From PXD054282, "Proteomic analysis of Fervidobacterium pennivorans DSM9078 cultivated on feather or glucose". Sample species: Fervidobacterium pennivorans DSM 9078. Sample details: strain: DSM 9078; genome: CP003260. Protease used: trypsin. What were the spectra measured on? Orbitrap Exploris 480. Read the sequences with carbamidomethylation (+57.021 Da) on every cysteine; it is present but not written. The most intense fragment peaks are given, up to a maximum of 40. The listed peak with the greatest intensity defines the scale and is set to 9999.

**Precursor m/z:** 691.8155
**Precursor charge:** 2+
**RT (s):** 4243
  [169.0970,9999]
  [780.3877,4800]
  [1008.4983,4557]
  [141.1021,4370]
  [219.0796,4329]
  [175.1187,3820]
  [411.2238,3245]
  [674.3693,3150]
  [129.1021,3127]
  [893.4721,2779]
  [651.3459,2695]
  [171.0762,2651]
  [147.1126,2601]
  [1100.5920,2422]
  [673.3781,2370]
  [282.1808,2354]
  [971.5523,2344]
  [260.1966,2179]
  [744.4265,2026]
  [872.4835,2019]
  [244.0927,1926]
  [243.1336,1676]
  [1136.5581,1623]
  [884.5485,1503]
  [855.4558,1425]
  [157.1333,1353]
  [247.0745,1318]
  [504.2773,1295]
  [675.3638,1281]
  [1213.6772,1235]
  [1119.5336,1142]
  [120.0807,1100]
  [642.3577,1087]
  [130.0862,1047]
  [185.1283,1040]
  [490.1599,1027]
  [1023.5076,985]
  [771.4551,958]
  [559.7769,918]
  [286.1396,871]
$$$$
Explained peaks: y1 at 175.12, y4 at 504.28, y5 at 651.35, y6 at 780.39, y7 at 893.47, y8 at 1008.50, y9 at 1136.56, b2 at 247.07, b4 at 490.16, y9-NH3 at 1119.53, y9-H2O^2 at 559.78, a2 at 219.08, imm F at 120.08
Leading candidate: DMQDIEFTVER
Reliability: firm, 99%
Alternative assignments: -
Formula: C58H91N15O22S | Theoretical neutral mass: 1381.6184 Da | Precursor error: -1.4 ppm | Explained intensity: 34% | Bonds covered: 7 of 10 | Protein: Pyruvate, phosphate dikinase (Ferpe_0884, H9UBV4) | Protein positions: 323-333 | Taxon: Fervidobacterium pennivorans | Precursor neutral mass: 1381.616 Da | Stretches of unproven order: D1-M2, T8-E10